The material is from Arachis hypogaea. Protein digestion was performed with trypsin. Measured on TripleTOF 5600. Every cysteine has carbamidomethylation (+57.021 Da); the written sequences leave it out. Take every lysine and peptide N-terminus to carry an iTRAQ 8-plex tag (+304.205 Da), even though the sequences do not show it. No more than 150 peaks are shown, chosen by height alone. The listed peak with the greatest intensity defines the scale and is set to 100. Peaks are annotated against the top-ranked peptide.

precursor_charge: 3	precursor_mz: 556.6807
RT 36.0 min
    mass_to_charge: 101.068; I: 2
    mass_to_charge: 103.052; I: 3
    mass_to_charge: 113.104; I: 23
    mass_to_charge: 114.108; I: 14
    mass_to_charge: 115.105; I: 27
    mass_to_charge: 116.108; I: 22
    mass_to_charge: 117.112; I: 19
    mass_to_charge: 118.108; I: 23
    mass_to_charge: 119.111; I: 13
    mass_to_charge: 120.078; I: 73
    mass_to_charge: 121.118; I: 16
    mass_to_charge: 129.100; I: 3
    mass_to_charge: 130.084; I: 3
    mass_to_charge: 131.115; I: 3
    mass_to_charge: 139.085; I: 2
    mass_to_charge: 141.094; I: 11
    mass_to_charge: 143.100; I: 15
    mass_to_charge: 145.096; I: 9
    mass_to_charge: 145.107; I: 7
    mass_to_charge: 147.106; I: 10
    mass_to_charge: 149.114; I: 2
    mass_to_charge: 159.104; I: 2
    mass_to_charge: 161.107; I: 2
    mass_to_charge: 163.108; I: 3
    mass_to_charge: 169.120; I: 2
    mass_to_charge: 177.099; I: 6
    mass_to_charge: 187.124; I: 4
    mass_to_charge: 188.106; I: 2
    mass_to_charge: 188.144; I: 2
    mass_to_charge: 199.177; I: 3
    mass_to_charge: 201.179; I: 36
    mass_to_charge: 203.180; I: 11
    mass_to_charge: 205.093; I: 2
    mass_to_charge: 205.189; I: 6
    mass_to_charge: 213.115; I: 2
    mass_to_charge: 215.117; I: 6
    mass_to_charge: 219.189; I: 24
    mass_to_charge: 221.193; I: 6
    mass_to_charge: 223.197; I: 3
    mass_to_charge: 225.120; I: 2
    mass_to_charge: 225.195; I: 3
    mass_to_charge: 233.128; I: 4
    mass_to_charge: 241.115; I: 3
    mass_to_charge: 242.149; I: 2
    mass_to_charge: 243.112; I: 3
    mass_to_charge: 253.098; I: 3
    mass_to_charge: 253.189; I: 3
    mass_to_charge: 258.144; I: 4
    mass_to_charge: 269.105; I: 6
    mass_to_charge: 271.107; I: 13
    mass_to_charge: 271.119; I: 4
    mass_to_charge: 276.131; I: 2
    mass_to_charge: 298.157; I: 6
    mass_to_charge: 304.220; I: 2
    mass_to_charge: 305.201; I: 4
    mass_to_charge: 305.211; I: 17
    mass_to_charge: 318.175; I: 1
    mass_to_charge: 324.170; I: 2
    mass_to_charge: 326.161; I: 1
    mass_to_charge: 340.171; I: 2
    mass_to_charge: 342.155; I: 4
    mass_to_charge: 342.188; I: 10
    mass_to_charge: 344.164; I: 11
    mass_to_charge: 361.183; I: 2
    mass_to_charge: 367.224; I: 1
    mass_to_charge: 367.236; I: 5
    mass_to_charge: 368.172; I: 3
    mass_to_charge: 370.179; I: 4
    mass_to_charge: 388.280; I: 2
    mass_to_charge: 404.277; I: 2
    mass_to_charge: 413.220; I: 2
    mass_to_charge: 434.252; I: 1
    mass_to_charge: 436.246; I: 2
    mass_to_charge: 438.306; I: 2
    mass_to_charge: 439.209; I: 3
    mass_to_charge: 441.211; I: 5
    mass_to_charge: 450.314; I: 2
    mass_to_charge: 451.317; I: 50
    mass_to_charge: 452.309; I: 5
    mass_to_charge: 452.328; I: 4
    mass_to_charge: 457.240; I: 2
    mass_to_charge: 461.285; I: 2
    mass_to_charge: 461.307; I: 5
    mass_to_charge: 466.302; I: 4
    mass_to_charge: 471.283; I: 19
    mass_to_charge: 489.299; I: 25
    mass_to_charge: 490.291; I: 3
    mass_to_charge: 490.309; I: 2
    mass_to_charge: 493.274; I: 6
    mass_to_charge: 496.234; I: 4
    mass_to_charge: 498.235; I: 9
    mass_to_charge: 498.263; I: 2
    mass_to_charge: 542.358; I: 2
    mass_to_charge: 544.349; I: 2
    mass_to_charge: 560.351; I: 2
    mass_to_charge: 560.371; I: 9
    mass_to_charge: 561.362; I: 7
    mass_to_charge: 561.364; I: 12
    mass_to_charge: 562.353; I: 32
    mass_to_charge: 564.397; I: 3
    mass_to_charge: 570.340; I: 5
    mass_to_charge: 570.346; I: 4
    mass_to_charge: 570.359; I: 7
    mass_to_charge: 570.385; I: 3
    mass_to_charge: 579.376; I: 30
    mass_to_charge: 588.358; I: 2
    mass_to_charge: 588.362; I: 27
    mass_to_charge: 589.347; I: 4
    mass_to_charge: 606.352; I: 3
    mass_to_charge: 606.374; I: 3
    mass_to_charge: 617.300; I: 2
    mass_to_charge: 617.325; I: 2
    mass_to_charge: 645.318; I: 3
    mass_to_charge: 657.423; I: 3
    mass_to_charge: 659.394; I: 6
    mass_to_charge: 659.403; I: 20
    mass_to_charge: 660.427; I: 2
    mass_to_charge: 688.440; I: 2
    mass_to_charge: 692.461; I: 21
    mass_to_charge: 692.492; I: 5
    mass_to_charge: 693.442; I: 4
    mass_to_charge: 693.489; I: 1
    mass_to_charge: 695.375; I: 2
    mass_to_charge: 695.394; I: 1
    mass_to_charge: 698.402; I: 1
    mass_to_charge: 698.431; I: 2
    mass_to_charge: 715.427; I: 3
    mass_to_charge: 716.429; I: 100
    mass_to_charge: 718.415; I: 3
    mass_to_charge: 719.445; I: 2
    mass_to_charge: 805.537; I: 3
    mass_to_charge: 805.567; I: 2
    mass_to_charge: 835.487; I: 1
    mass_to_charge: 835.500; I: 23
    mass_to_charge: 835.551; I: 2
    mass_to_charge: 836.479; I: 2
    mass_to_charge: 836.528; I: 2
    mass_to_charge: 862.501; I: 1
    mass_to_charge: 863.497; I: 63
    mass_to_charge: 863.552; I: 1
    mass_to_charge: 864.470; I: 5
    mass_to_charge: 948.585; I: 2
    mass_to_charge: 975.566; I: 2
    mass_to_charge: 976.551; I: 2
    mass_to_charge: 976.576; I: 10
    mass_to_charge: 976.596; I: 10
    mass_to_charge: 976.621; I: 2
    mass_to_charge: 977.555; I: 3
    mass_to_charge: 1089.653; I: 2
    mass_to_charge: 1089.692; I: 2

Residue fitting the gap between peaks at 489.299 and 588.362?
Between the peaks lies a gap of 99.063, matching valine (V), for which the residue mass is 99.068.

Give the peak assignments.
reporter ion 113.104
reporter ion 114.108
reporter ion 115.105
reporter ion 116.108
reporter ion 117.112
reporter ion 118.108
reporter ion 119.111
reporter ion 121.118
internal LQ 242.149
internal SVA 258.144
whole tag 305.211
y1 451.317
a2 461.307
b2-H2O 471.283
b2 489.299
a3 560.371
y2-H2O 561.364
y2-NH3 562.353
b3-H2O 570.359
y2 579.376
b3 588.362
b4 659.403
y3 692.461
b5-H2O 698.402
b5 716.429
y4 805.537
a6 835.500
b6 863.497
a7 948.585
b7 976.576
b8 1089.653

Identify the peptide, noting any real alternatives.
{"PSVAGFLLQK": "high"}

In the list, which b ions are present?
b2, b3, b4, b5, b6, b7 and b8.